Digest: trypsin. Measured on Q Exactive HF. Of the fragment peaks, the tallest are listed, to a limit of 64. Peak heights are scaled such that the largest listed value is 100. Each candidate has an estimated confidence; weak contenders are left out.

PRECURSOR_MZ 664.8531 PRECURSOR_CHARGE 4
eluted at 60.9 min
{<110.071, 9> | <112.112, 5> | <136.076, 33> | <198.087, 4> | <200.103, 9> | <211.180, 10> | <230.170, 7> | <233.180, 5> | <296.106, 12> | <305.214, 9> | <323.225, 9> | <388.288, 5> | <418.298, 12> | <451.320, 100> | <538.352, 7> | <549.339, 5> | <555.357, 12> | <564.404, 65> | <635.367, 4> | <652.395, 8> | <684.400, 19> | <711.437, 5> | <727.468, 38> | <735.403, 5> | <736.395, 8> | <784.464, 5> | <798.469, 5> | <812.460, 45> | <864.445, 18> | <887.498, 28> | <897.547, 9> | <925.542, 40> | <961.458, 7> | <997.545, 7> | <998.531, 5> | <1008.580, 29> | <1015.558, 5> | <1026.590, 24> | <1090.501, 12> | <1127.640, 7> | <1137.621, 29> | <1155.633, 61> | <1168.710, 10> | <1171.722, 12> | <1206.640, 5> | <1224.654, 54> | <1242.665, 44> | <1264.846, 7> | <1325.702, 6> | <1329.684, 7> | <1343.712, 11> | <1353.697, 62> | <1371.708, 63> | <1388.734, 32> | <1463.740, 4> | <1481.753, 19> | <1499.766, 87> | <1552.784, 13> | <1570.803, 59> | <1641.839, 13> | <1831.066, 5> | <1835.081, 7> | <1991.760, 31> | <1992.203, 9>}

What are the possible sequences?
(+304.21)-LHEQLTESEQAAQC(+57.02)YIK(+304.21), probability 99%

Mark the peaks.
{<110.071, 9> immonium H | <112.112, 5> unknown | <136.076, 33> immonium Y | <198.087, 4> unknown | <200.103, 9> internal QA | <211.180, 10> unknown | <230.170, 7> unknown | <233.180, 5> unknown | <296.106, 12> unknown | <305.214, 9> intact tag | <323.225, 9> unknown | <388.288, 5> unknown | <418.298, 12> b1 | <451.320, 100> y1 | <538.352, 7> unknown | <549.339, 5> unknown | <555.357, 12> b2 | <564.404, 65> y2 | <635.367, 4> unknown | <652.395, 8> unknown | <684.400, 19> b3 | <711.437, 5> unknown | <727.468, 38> y3 | <735.403, 5> unknown | <736.395, 8> unknown | <784.464, 5> a4 | <798.469, 5> unknown | <812.460, 45> b4 | <864.445, 18> unknown | <887.498, 28> y4 | <897.547, 9> a5 | <925.542, 40> b5 | <961.458, 7> unknown | <997.545, 7> unknown | <998.531, 5> y5-NH3 | <1008.580, 29> b6-H2O | <1015.558, 5> y5 | <1026.590, 24> b6 | <1090.501, 12> unknown | <1127.640, 7> a7 | <1137.621, 29> b7-H2O | <1155.633, 61> b7 | <1168.710, 10> unknown | <1171.722, 12> unknown | <1206.640, 5> unknown | <1224.654, 54> b8-H2O | <1242.665, 44> b8 | <1264.846, 7> unknown | <1325.702, 6> unknown | <1329.684, 7> unknown | <1343.712, 11> a9 | <1353.697, 62> b9-H2O | <1371.708, 63> b9 | <1388.734, 32> unknown | <1463.740, 4> unknown | <1481.753, 19> b10-H2O | <1499.766, 87> b10 | <1552.784, 13> b11-H2O | <1570.803, 59> b11 | <1641.839, 13> b12 | <1831.066, 5> unknown | <1835.081, 7> unknown | <1991.760, 31> unknown | <1992.203, 9> unknown}

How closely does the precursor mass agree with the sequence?
Calculated m/z 664.8529 implies an error of +0.4 ppm.

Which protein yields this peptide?
Cell division cycle 23 (Cdc23, A0A8I6AB31), residues 476 to 492.